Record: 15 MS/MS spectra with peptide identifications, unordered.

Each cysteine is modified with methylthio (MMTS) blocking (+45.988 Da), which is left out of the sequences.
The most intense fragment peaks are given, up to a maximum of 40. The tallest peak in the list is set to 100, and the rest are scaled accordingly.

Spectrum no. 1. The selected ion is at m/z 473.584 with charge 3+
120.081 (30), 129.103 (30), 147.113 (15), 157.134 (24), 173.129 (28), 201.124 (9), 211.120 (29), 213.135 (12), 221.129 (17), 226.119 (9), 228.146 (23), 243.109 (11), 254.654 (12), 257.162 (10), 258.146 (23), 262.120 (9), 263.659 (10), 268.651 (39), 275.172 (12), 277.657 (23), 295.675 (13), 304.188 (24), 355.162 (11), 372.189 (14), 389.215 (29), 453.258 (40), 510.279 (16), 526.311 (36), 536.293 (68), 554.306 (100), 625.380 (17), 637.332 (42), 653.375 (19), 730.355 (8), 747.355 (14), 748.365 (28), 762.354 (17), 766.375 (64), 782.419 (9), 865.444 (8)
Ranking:
1. ARPQTVETFNQK (99%)
Mods: none | Calculated mass: 1417.7314 Da | Observed mass: 1417.730 Da | Residues the ladder does not order: A1-R2, P3-Q4, T8-F9
Annotated peaks:
554.306 → b_5
766.375 → y_6
637.332 → y_5
453.258 → b_4
268.651 → b_5-H2O(2+)
526.311 → a_5
120.081 → immonium F
129.103 → y_1-H2O
211.120 → b_2-NH3
389.215 → y_3
748.365 → y_6-H2O
173.129 → int(TV-CO)
258.146 → y_2-NH3
277.657 → b_5(2+)
228.146 → b_2
653.375 → b_6
625.380 → a_6
147.113 → y_1
372.189 → y_3-NH3
275.172 → y_2
243.109 → int(NQ)
257.162 → y_2-H2O
782.419 → b_7
226.119 → int(PQ)
201.124 → int(TV)
262.120 → int(FN)
865.444 → y_7

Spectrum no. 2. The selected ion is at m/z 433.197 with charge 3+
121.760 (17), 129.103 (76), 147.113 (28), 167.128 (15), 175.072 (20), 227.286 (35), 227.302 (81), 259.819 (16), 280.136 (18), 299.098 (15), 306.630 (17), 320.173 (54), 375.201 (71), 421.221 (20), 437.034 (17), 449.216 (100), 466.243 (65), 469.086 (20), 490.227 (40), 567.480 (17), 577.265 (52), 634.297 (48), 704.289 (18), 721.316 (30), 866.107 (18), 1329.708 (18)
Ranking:
1. RYEQGSSDGGNK (99%)
Mods: none | Calculated mass: 1296.5695 Da | Observed mass: 1296.569 Da | Residues the ladder does not order: R1-Y2, Q4-G5, G9-N11
Annotated peaks:
449.216 → b_3
129.103 → y_1-H2O
375.201 → y_4
320.173 → b_2
634.297 → b_5
490.227 → y_5
147.113 → y_1
421.221 → a_3
175.072 → int(SS)
280.136 → b_4-H2O(2+)

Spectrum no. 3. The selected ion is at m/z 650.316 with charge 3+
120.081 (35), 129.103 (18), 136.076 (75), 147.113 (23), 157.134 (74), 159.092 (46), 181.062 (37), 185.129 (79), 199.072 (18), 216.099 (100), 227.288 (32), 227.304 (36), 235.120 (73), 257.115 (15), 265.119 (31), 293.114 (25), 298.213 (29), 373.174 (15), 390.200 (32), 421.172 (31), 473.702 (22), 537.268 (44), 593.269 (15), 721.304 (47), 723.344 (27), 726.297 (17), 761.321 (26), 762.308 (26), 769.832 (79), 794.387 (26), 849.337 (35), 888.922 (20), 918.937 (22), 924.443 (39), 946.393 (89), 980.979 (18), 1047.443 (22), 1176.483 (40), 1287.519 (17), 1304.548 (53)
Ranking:
1. LALLPHQETPSGCFFSR (99%)
Mods: only the fixed ones | Calculated mass: 1947.9335 Da | Observed mass: 1947.926 Da | Residues the ladder does not order: L1-A2, G12-R17
Annotated peaks:
946.393 → y_8
185.129 → b_2
769.832 → y_13(2+)
157.134 → a_2
235.120 → int(PH)
1304.548 → y_11
721.304 → y_12(2+)
1176.483 → y_10
120.081 → immonium F
849.337 → y_7
298.213 → b_3
761.321 → y_13-NH3(2+)
762.308 → y_6
1047.443 → y_9
473.702 → y_8(2+)
1287.519 → y_11-NH3
593.269 → int(PHQET)

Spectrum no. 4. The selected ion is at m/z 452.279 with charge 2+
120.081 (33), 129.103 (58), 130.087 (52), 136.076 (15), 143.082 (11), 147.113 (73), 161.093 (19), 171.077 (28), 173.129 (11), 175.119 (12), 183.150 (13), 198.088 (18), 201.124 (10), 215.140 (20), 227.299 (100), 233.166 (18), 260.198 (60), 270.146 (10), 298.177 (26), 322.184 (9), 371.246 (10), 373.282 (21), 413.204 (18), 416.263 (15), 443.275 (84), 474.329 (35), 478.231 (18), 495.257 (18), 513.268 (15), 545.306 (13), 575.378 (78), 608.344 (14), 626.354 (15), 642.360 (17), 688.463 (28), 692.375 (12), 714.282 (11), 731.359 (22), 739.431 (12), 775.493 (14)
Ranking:
1. QSLTTLLK (99%)
Mods: none | Calculated mass: 902.5437 Da | Observed mass: 902.543 Da | Residues the ladder does not order: none
Annotated peaks:
443.275 → p-H2O(2+)
575.378 → y_5
147.113 → y_1
260.198 → y_2
129.103 → y_1-H2O
130.087 → y_1-NH3
474.329 → y_4
688.463 → y_6
373.282 → y_3
215.140 → int(LT)
413.204 → b_4-NH3
198.088 → b_2-H2O
513.268 → b_5-H2O
626.354 → b_6-H2O
775.493 → y_7
739.431 → b_7-H2O
173.129 → int(SL-CO)
201.124 → int(SL)

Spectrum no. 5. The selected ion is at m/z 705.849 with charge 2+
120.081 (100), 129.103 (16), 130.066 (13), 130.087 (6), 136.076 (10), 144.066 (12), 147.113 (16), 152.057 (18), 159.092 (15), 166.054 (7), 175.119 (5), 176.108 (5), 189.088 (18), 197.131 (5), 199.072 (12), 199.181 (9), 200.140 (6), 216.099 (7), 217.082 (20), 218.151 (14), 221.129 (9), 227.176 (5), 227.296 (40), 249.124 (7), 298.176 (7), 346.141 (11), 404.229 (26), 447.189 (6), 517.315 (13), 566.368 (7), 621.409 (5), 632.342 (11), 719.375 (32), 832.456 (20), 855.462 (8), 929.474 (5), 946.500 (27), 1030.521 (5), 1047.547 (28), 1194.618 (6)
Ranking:
1. DTFTNLSDIWAK (99%)
Mods: none | Calculated mass: 1409.6827 Da | Observed mass: 1409.683 Da | Residues the ladder does not order: D1-T2
Annotated peaks:
120.081 → immonium F
719.375 → y_6
1047.547 → y_9
946.500 → y_8
404.229 → y_3
832.456 → y_7
217.082 → b_2
189.088 → a_2
147.113 → y_1
129.103 → y_1-H2O
159.092 → immonium W
218.151 → y_2
517.315 → y_4
199.072 → b_2-H2O
346.141 → b_3-H2O
632.342 → y_5
221.129 → int(TF-CO)
216.099 → int(TN)
249.124 → int(TF)
1194.618 → y_10
447.189 → b_4-H2O
200.140 → y_2-H2O
130.087 → y_1-NH3
1030.521 → y_9-NH3
929.474 → y_8-NH3

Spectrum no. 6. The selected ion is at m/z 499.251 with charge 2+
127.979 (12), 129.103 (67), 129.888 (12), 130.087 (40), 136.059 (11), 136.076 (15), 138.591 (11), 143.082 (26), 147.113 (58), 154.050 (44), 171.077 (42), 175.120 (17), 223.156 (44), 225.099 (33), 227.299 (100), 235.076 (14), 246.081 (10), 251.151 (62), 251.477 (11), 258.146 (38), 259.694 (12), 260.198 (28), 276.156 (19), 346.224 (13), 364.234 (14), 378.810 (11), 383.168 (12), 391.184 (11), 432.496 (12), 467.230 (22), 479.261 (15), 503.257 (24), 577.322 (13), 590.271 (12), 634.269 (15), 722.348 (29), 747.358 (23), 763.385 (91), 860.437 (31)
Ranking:
1. HLIDQDEK (99%)
Mods: none | Calculated mass: 996.4876 Da | Observed mass: 996.487 Da | Residues the ladder does not order: none
Annotated peaks:
129.103 → y_1-H2O
251.151 → b_2
147.113 → y_1
223.156 → a_2
130.087 → y_1-NH3
258.146 → y_2-H2O
860.437 → y_7
722.348 → b_6
747.358 → y_6
276.156 → y_2
479.261 → b_4
634.269 → y_5
364.234 → b_3
346.224 → b_3-H2O
391.184 → y_3

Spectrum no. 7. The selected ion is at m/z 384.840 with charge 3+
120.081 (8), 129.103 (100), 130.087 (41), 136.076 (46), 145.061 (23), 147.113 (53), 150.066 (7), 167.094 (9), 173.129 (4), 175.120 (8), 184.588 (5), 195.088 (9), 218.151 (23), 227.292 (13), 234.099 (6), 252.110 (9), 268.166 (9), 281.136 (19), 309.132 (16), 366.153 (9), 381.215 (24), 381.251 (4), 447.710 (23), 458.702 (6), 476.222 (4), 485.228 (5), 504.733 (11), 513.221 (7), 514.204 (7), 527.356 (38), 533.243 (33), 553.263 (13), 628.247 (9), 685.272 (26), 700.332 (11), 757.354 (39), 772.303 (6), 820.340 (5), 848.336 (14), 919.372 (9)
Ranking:
1. SGGGHGFGDYAK (99%)
Mods: none | Calculated mass: 1151.4996 Da | Observed mass: 1151.498 Da | Residues the ladder does not order: G8-D9
Annotated peaks:
129.103 → y_1-H2O
147.113 → y_1
136.076 → immonium Y
130.087 → y_1-NH3
757.354 → y_7
533.243 → y_11(2+)
381.215 → y_3
145.061 → b_2
447.710 → y_8(2+)
218.151 → y_2
309.132 → int(GGGH)
553.263 → y_5
504.733 → y_10(2+)
700.332 → y_6
195.088 → int(GH)
252.110 → int(GGH)
167.094 → int(GH-CO)
120.081 → immonium F
772.303 → b_9
476.222 → y_9(2+)

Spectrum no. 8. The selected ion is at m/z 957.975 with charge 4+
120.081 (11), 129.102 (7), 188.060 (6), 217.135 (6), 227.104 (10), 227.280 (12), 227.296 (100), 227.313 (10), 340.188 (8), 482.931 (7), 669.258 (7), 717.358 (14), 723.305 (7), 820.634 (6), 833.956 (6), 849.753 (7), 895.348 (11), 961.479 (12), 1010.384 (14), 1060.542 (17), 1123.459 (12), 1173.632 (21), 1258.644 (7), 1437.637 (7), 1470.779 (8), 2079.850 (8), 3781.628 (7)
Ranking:
1. RVASSSEPFVIPELPGNIVITEEQIIDGDGESDMGK (90%)
Mods: none | Calculated mass: 3827.8775 Da | Observed mass: 3827.871 Da | Residues the ladder does not order: R1-E7, P8-F9, P12-G16, N17-I25, G28-D29, G30-K36
Annotated peaks:
1173.632 → b_11
1060.542 → b_10
1010.384 → y_10
717.358 → b_7
961.479 → b_9
1123.459 → y_11
895.348 → y_9
120.081 → b_2-NH3(2+)
340.188 → int(IPE)
723.305 → y_7
129.102 → y_1-H2O
833.956 → b_16(2+)

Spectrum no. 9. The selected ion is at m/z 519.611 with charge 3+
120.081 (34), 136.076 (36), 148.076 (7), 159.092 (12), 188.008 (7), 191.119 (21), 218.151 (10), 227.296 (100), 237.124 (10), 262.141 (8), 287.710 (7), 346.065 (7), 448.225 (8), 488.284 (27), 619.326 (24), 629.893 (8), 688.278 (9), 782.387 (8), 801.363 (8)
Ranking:
1. AFQTLLTYMGNVAK (90%)
Mods: none | Calculated mass: 1555.8069 Da | Observed mass: 1555.811 Da | Residues the ladder does not order: A1-T4, L5-T7, G10-V12, A13-K14
Annotated peaks:
136.076 → immonium Y
120.081 → immonium F
488.284 → y_5
619.326 → y_6
191.119 → a_2
218.151 → y_2
448.225 → b_4
782.387 → y_7

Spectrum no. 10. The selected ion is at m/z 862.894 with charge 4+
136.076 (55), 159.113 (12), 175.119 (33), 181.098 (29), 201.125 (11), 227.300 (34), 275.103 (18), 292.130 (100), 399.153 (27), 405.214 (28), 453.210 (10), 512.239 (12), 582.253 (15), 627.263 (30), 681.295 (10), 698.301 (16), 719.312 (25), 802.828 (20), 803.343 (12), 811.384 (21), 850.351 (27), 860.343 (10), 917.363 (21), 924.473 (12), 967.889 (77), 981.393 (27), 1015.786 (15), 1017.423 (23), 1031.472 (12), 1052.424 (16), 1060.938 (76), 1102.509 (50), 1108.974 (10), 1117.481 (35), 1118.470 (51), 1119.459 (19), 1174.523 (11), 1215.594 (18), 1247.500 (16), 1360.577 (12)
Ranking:
1. YQLPGEDLDALISVTNDEDLEHMMHEYDR (90%)
Mods: none | Calculated mass: 3447.5235 Da | Observed mass: 3447.547 Da | Residues the ladder does not order: Y1-Q2, P4-D9, E18-D19, E21-H22, Y27-D28
Annotated peaks:
292.130 → b_2
967.889 → y_15(2+)
1060.938 → y_17(2+)
136.076 → immonium Y
1102.509 → b_10
1117.481 → y_18(2+)
175.119 → y_1
627.263 → int(PGEDLD)
405.214 → b_3
399.153 → int(PGED)
981.393 → y_7
850.351 → y_6
719.312 → y_5
1017.423 → y_16(2+)
917.363 → y_14(2+)
802.828 → y_12(2+)
1215.594 → b_11
275.103 → b_2-NH3
1052.424 → y_17-NH3(2+)
1247.500 → y_9
582.253 → y_4
512.239 → int(PGEDL)
1360.577 → y_10
1031.472 → b_9
201.125 → int(IS)
453.210 → y_3
860.343 → y_13(2+)
1108.974 → y_18-NH3(2+)

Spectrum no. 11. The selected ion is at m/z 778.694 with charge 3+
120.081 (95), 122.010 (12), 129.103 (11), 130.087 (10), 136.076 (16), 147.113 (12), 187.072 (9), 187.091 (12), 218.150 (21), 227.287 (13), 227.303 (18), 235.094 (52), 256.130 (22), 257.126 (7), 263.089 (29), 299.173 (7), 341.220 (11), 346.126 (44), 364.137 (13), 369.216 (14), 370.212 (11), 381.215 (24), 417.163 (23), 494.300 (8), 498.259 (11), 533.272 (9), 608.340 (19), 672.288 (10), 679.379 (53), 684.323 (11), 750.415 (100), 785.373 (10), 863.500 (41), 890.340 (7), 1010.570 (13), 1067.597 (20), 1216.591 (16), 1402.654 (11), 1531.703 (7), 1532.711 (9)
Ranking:
1. CLTAPSAIEGECGFLAANLYAK (99%)
Mods: only the fixed ones | Calculated mass: 2333.0564 Da | Observed mass: 2333.060 Da | Residues the ladder does not order: C1-L2, A4-I8, G10-E11
Annotated peaks:
750.415 → y_7
120.081 → immonium F
679.379 → y_6
235.094 → a_2
346.126 → b_3-H2O
863.500 → y_8
263.089 → b_2
381.215 → y_3
417.163 → b_4-H2O
256.130 → int(APS)
218.150 → y_2
1067.597 → y_10
608.340 → y_5
136.076 → immonium Y
1216.591 → y_11
369.216 → int(PSAI)
1010.570 → y_9
364.137 → b_3
147.113 → y_1
122.010 → a_1
370.212 → int(LAAN)
498.259 → int(PSAIE)
1402.654 → y_13
129.103 → y_1-H2O
785.373 → b_8-H2O
672.288 → b_7-H2O
130.087 → y_1-NH3
187.072 → int(EG)
1532.711 → y_14 M+1
494.300 → y_4
257.126 → int(AAN)
299.173 → int(ANL)
1531.703 → y_14

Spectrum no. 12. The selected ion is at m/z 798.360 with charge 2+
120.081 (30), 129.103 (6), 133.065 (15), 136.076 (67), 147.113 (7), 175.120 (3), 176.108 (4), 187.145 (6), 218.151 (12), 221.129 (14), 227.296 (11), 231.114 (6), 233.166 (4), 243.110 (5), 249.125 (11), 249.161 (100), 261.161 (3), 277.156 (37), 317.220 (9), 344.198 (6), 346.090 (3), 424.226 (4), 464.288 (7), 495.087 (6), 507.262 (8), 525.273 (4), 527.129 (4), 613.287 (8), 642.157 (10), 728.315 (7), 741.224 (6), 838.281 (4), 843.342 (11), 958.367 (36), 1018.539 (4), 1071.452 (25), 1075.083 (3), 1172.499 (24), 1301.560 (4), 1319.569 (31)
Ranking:
1. YIFTIDDDCFVAK (99%)
Mods: only the fixed ones | Calculated mass: 1594.7048 Da | Observed mass: 1594.705 Da | Residues the ladder does not order: Y1-I2
Annotated peaks:
249.161 → a_2
136.076 → immonium Y
277.156 → b_2
958.367 → y_8
1319.569 → y_11
120.081 → immonium F
1071.452 → y_9
1172.499 → y_10
221.129 → int(FT-CO)
218.151 → y_2
249.125 → int(FT)
843.342 → y_7
317.220 → y_3
613.287 → y_5
507.262 → b_4-H2O
464.288 → y_4
147.113 → y_1
728.315 → y_6
231.114 → int(FT-H2O)
129.103 → y_1-H2O
495.087 → int(DDDC)
527.129 → int(DDCF)
424.226 → b_3
233.166 → int(IF-CO)
525.273 → b_4
1301.560 → y_11-H2O
261.161 → int(IF)
346.090 → int(DDD)

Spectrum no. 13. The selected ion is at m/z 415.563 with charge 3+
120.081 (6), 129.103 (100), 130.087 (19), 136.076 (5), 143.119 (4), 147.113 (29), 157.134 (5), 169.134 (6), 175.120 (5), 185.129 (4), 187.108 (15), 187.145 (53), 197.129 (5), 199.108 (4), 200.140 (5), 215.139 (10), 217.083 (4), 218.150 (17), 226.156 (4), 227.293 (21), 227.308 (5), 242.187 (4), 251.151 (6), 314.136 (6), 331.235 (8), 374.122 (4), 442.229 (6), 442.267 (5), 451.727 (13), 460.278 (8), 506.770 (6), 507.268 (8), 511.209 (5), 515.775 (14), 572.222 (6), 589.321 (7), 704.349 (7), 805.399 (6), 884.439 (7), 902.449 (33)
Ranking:
1. TLKPTDEEIAK (99%)
Mods: none | Calculated mass: 1243.6660 Da | Observed mass: 1243.667 Da | Residues the ladder does not order: T1-L2
Annotated peaks:
129.103 → y_1-H2O
187.145 → a_2
902.449 → y_8
147.113 → y_1
130.087 → y_1-NH3
218.150 → y_2
515.775 → y_9(2+)
451.727 → y_8(2+)
215.139 → b_2
331.235 → y_3
460.278 → y_4
507.268 → y_9-H2O(2+) M+1
704.349 → y_6
589.321 → y_5
884.439 → y_8-H2O
572.222 → int(PTDEE)
314.136 → int(PTD)
506.770 → y_9-H2O(2+)
442.229 → int(KPTD)
805.399 → y_7
442.267 → y_4-H2O
157.134 → int(IA-CO)
200.140 → y_2-H2O
197.129 → b_2-H2O
242.187 → int(LK)
185.129 → int(IA)
226.156 → int(KP)
374.122 → int(DEE)
199.108 → int(PT)
217.083 → int(TD)

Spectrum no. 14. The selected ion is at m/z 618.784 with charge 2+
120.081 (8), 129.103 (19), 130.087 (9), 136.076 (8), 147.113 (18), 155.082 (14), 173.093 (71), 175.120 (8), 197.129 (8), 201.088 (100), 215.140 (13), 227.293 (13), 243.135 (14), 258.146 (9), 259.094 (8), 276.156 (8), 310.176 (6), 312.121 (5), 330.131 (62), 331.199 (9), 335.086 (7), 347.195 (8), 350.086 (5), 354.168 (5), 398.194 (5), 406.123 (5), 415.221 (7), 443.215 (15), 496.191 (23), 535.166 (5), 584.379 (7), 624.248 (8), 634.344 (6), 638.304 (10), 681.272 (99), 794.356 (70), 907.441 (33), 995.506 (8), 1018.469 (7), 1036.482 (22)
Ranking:
1. AEELLGQCAEK (99%)
Mods: only the fixed ones | Calculated mass: 1235.5526 Da | Observed mass: 1235.553 Da | Residues the ladder does not order: A1-E2
Annotated peaks:
201.088 → b_2
681.272 → y_6
173.093 → a_2
794.356 → y_7
330.131 → b_3
907.441 → y_8
496.191 → y_4
1036.482 → y_9
129.103 → y_1-H2O
147.113 → y_1
443.215 → b_4
243.135 → int(EL)
215.140 → int(EL-CO)
258.146 → y_2-H2O
130.087 → y_1-NH3
259.094 → int(EE)
347.195 → y_3
276.156 → y_2
624.248 → y_5
335.086 → int(GQC)
415.221 → a_4
1018.469 → y_9-H2O
312.121 → b_3-H2O
350.086 → int(CAE)
406.123 → int(GQCA)

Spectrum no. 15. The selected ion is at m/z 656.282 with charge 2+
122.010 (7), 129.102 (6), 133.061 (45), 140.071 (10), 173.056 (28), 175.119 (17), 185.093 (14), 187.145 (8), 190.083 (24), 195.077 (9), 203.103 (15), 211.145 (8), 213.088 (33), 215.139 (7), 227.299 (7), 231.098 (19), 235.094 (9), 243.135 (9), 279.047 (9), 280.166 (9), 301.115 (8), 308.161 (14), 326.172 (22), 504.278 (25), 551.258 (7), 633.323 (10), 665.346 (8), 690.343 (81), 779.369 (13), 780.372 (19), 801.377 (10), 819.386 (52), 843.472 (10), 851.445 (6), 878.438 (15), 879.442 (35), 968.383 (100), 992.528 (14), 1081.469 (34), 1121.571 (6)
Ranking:
1. ETLCEGESLER (99%)
Mods: only the fixed ones | Calculated mass: 1310.5483 Da | Observed mass: 1310.549 Da | Residues the ladder does not order: E1-T2, S8-E10
Annotated peaks:
968.383 → y_8
690.343 → y_6
819.386 → y_7
1081.469 → y_9
213.088 → b_2-H2O
504.278 → y_4
326.172 → b_3-H2O
231.098 → b_2
175.119 → y_1
203.103 → a_2
308.161 → y_5-H2O(2+)
801.377 → y_7-H2O
633.323 → y_5
279.047 → int(CE)
243.135 → int(LE)
187.145 → int(TL-CO)
215.139 → int(TL)

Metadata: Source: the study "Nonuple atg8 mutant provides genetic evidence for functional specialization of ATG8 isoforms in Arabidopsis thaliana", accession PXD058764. Species sampled: Arabidopsis thaliana. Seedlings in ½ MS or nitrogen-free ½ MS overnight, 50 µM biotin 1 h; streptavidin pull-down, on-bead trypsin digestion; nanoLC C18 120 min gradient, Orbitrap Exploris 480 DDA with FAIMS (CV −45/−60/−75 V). Sample details: strain: Col-0; material: seedlings, 7-day-old; extract: streptavidin pull-down of biotinylated proteins, on-bead trypsin digest. Protein cleavage by trypsin. Data were collected with HCD fragmentation on Orbitrap Exploris 480.